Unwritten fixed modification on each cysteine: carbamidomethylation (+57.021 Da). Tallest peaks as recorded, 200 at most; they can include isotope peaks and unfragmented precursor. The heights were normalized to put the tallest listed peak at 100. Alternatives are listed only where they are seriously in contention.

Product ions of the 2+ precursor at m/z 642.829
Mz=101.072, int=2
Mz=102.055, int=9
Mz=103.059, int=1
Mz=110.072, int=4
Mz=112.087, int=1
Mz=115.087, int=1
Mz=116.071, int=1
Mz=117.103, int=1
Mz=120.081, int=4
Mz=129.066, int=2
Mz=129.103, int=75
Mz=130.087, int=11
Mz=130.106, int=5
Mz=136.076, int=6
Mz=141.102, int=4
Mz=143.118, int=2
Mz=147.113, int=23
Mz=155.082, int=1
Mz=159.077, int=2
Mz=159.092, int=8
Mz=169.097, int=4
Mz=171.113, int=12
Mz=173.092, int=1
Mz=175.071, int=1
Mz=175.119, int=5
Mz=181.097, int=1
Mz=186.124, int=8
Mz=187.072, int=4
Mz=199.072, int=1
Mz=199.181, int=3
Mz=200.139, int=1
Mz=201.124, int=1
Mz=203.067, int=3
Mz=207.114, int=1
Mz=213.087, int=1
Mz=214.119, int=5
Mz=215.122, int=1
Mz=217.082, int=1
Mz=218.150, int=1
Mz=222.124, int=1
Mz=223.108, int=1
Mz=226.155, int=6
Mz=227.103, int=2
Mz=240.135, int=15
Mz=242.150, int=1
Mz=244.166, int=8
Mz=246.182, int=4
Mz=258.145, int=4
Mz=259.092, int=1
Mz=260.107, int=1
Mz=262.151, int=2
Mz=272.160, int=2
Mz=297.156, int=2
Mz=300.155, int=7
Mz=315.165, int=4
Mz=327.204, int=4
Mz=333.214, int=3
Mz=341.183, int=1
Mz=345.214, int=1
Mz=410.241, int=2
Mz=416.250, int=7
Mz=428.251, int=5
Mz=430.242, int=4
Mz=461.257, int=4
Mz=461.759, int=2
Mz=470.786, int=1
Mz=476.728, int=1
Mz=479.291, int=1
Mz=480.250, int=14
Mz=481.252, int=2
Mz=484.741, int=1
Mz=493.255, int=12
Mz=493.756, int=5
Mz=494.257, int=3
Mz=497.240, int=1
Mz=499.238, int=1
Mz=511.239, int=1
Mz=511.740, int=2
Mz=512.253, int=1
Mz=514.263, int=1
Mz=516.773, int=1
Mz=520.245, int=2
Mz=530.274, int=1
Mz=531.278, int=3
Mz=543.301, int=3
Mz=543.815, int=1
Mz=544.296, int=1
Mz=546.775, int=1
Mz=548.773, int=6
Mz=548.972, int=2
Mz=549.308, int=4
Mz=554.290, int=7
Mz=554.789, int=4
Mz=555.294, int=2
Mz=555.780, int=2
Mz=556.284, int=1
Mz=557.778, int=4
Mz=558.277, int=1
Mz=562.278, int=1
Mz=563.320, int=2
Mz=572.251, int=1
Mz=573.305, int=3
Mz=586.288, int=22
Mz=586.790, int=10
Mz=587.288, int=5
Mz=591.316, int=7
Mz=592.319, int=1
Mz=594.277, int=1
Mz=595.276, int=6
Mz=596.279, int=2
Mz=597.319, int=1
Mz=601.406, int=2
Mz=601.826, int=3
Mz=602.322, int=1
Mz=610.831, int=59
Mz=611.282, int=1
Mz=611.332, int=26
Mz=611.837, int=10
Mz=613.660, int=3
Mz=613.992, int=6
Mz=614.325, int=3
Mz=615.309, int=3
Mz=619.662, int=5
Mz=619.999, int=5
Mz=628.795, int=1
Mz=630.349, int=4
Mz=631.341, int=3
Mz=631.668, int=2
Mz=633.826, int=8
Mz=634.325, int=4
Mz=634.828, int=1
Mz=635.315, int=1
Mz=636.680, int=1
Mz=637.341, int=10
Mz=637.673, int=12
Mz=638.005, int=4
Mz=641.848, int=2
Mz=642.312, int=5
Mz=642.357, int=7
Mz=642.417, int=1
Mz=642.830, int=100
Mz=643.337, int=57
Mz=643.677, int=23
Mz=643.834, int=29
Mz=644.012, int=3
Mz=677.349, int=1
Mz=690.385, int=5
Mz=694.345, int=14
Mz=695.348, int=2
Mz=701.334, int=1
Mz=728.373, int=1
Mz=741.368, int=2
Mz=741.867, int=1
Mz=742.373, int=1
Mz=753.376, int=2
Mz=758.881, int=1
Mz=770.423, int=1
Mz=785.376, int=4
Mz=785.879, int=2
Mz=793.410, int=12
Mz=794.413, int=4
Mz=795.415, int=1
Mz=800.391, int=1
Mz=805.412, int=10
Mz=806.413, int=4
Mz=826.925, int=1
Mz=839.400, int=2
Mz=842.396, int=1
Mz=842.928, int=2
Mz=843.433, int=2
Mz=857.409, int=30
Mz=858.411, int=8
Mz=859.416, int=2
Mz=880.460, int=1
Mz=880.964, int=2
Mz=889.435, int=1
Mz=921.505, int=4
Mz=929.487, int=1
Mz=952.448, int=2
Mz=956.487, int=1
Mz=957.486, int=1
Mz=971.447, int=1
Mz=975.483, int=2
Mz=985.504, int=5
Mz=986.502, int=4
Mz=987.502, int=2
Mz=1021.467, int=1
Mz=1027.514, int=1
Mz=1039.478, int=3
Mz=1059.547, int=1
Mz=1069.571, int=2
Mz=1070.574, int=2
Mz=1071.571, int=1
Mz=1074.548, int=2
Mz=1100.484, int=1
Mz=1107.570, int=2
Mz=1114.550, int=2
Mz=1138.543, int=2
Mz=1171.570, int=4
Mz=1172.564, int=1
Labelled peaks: {"642.830": "precursor 2+", "129.103": "y1-H2O", "610.831": "precursor-CH4SO 2+", "643.337": "precursor 2+ iso1", "857.409": "y7", "643.834": "precursor 2+ iso2", "611.332": "precursor-CH4SO 2+ iso1", "147.113": "y1", "586.288": "y10 2+", "480.250": "y4", "694.345": "y6", "793.410": "y7-CH4SO", "171.113": "b2", "493.255": "y8 2+", "130.087": "y1-NH3", "805.412": "b7", "611.837": "precursor-CH4SO 2+ iso2", "586.790": "y10 2+ iso1", "102.055": "imm E", "858.411": "y7 iso1", "633.826": "precursor-H2O 2+", "416.250": "y4-CH4SO", "554.290": "y10-CH4SO 2+", "591.316": "b5", "300.155": "b3", "548.773": "y9-H2O 2+", "136.076": "imm Y", "595.276": "y5", "493.756": "y8 2+ iso1", "985.504": "y8", "587.288": "y10 2+ iso2", "428.251": "b4", "130.106": "y1-H2O iso1", "690.385": "b6", "315.165": "int GEK", "1171.570": "y10", "554.789": "y10-CH4SO 2+ iso1", "634.325": "precursor-H2O 2+ iso1", "246.182": "y2", "986.502": "y8 iso1", "794.413": "y7-CH4SO iso1", "806.413": "b7 iso1", "630.349": "y6-CH4SO", "557.778": "y9 2+", "461.257": "y8-CH4SO 2+", "921.505": "y8-CH4SO", "573.305": "b5-H2O", "494.257": "y8 2+ iso2", "333.214": "y3", "531.278": "y5-CH4SO", "1039.478": "b9", "987.502": "y8 iso2", "1074.548": "b10-CH4SO", "1138.543": "b10", "410.241": "b4-H2O", "859.416": "y7 iso2", "555.294": "y10-CH4SO 2+ iso2", "481.252": "y4 iso1", "1107.570": "y10-CH4SO", "297.156": "int GEK-H2O", "461.759": "y8-CH4SO 2+ iso1", "695.348": "y6 iso1", "143.118": "a2", "975.483": "b9-CH4SO", "839.400": "y7-H2O", "952.448": "b8", "563.320": "a5", "272.160": "a3", "1114.550": "y9", "596.279": "y5 iso1", "520.245": "b9 2+", "1021.467": "b9-H2O", "1172.564": "y10 iso1", "511.239": "b9-H2O 2+", "476.728": "b8 2+", "484.741": "y8-NH3 2+", "558.277": "y9 2+ iso1", "795.415": "y7-CH4SO iso2", "592.319": "b5 iso1", "634.828": "precursor-H2O 2+ iso2", "103.059": "imm E iso1"}
Top hit: IGEKYVDM(+15.99)SVK
Probability correct: 0.99
Modified residues: oxidation on M8 | Formula: C56H93N13O19S | Matched intensity: 72% | Bonds covered: 10 of 10 | Protein: ATP synthase peripheral stalk subunit OSCP, mitochondrial (ATP5PO, P48047) | Observed mass: 1283.643 Da | Residues the ladder does not order: none

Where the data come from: Organism(s): Homo sapiens. Sample details: strain: K562; material: nuclear fraction; extract: total protein; method: nanoLC-MS/MS Q Exactive Plus, data-dependent. Enzyme: trypsin. The fragmentation method was HCD.